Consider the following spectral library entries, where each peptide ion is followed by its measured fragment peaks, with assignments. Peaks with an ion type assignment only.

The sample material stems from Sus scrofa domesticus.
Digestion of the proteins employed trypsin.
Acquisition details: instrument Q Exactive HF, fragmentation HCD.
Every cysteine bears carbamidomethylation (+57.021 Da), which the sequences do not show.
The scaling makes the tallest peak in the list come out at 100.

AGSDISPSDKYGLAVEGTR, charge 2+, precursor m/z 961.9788
175.119 8% <y1>
201.123 7% <internal IS>
216.097 7% <b3>
242.077 4% <internal GSD-18>
260.087 6% <internal GSD>
300.119 5% <internal PSD>
313.116 15% <b4-18>
316.153 5% <internal SDI>
331.126 40% <b4>
333.188 25% <y3>
387.150 7% <internal SPSD>
416.214 26% <a5>
426.199 4% <b5-18>
428.215 18% <internal PSDK>
444.209 11% <b5>
462.231 14% <y4>
503.245 8% <a6>
513.230 10% <b6-18>
531.241 12% <b6>
561.299 11% <y5>
632.335 22% <y6>
688.356 5% <y13-17(2+)>
696.859 45% <y13(2+)>
731.370 4% <b15(2+)>
740.377 35% <y14(2+)>
745.425 6% <y7>
796.918 15% <y15(2+)>
802.441 41% <y8>
830.361 4% <b9>
854.434 5% <y16(2+)>
897.955 5% <y17(2+)>
926.462 4% <y18(2+)>
952.973 13% <parent-18(2+)>
965.505 45% <y9>
1093.602 38% <y10>
1103.504 3% <b11-18>
1121.515 4% <b11>
1208.634 11% <y11>
1295.663 11% <y12>
1374.696 5% <y13-18>
1375.702 6% <y13-17>
1392.713 100% <y13>
1461.722 5% <b15>
1462.725 5% <y14-17>
1479.748 47% <y14>
ID confidence: 99%

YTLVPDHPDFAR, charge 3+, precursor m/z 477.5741
110.072 37% <imm H>
120.081 5% <imm F>
136.076 100% <imm Y>
158.092 2% <y1-17>
175.119 12% <y1>
185.092 2% <internal PD-28>
185.165 19% <internal LV-28>
187.144 23% <internal TL-28>
213.087 7% <internal PD>
213.160 4% <internal LV>
215.139 20% <internal TL>
219.113 2% <internal FA>
225.098 2% <internal DH-28>
237.123 30% <a2>
247.107 14% <b2-18>
253.094 5% <internal DH>
265.118 10% <b2>
303.154 4% <y5(2+)>
350.146 14% <internal PDH>
360.192 6% <b3-18>
362.679 6% <y6-18(2+)>
371.685 25% <y6(2+)>
393.224 25% <y3>
429.197 3% <y7(2+)>
449.212 2% <internal VPDH>
468.721 15% <y8-18(2+)>
491.223 2% <y4-17>
508.254 7% <y4>
518.251 2% <y9-18(2+)>
527.261 6% <y9(2+)>
588.279 2% <y5-17>
605.304 55% <y5>
742.363 24% <y6>
857.389 5% <y7>
954.442 21% <y8>
ID confidence: 99%